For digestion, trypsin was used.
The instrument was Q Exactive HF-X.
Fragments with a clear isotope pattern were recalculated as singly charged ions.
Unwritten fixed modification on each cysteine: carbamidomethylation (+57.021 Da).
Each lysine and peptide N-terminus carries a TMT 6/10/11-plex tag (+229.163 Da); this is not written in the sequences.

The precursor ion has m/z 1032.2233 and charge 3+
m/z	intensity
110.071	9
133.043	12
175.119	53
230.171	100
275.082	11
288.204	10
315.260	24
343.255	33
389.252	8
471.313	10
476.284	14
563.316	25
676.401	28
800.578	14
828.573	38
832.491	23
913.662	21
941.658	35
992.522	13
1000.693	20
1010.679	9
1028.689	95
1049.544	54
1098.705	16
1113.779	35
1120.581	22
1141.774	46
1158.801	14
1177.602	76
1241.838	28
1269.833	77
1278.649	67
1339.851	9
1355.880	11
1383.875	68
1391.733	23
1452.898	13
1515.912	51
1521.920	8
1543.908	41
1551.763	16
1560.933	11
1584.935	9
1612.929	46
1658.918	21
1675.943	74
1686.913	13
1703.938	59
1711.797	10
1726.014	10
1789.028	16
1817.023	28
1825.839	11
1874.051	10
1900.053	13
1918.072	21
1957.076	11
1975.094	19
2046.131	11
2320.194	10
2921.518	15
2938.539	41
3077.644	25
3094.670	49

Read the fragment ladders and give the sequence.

The precursor, m/z 1032.2233 with charge state 3+, has neutral mass 3093.648 Da.

y ladder (C-terminus first), start = water + proton (19.018):
y1 175.119: +156.101 = R
y2 288.204: +113.085 = L/I
y3 389.252: +101.048 = T
y4 476.284: +87.032 = S
y5 563.316: +87.032 = S
y6 676.401: +113.085 = L/I
y 832.491: +156.090 = perhaps R, or G + V (order unknown)
y 992.522: +160.031 = C(+57.02)
y 1049.544: +57.022 = G
y 1120.581: +71.037 = A
y 1177.602: +57.021 = G
y 1278.649: +101.047 = T
y 1391.733: +113.084 = L/I
y 1551.763: +160.030 = C(+57.02)
y 1711.797: +160.034 = C(+57.02)
y 1825.839: +114.042 = N
MH+ minus the last y ion: 1268.82 = a gap, left open

b series read N-terminus first; origin at a proton (1.007):
b1 343.255: +342.248 = L/I with the terminal +229.16
b2 471.313: +128.058 = Q
b3 828.573: +357.260 = K(+229.16)
b4 941.658: +113.085 = L/I
b5 1028.689: +87.031 = S
b6 1141.774: +113.085 = L/I
b7 1269.833: +128.059 = Q
b8 1383.875: +114.042 = N
b9 1543.908: +160.033 = C(+57.02)
b10 1703.938: +160.030 = C(+57.02)
b11 1817.023: +113.085 = L/I
b12 1918.072: +101.049 = T
b13 1975.094: +57.022 = G
b14 2046.131: +71.037 = A
b 2320.194: +274.063 = perhaps C(+57.02) + N (order unknown)

Across the two ladders, b 2320.194 to the complement of y 832.491: 57.02 = G
Across the two ladders, b 2320.194 to the complement of y 676.401: 99.07 = V

Match = IQKLSLQNCCLTGAGCGVLSSTLR, mass (calc.) = 3093.650 Da. These steps cannot tell L from I.

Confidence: secure
Peak labels: imm(C(cam)) at 133.043, y1+ at 175.119, tag ion at 230.171, NC internal at 275.082, y2+ at 288.204, a1+ at 315.260, b1+ at 343.255, y3+ at 389.252, b2+ at 471.313, y4+ at 476.284, y5+ at 563.316, y6+ at 676.401, a3+ at 800.578, b3+ at 828.573, y8+ at 832.491, a4+ at 913.662, b4+ at 941.658, y9+ at 992.522, a5+ at 1000.693, b5-H2O+ at 1010.679, b5+ at 1028.689, y10+ at 1049.544, a6+ at 1113.779, y11+ at 1120.581, b6+ at 1141.774, y12+ at 1177.602, a7+ at 1241.838, b7+ at 1269.833, y13+ at 1278.649, a8+ at 1355.880, b8+ at 1383.875, y14+ at 1391.733, a9+ at 1515.912, b9+ at 1543.908, y15+ at 1551.763, a10+ at 1675.943, b10-NH3+ at 1686.913, b10+ at 1703.938, y16+ at 1711.797, a11+ at 1789.028, b11+ at 1817.023, y17+ at 1825.839, b12-H2O+ at 1900.053, b12+ at 1918.072, b13-H2O+ at 1957.076, b13+ at 1975.094, b14+ at 2046.131, b17+ at 2320.194, precursor+ at 3094.670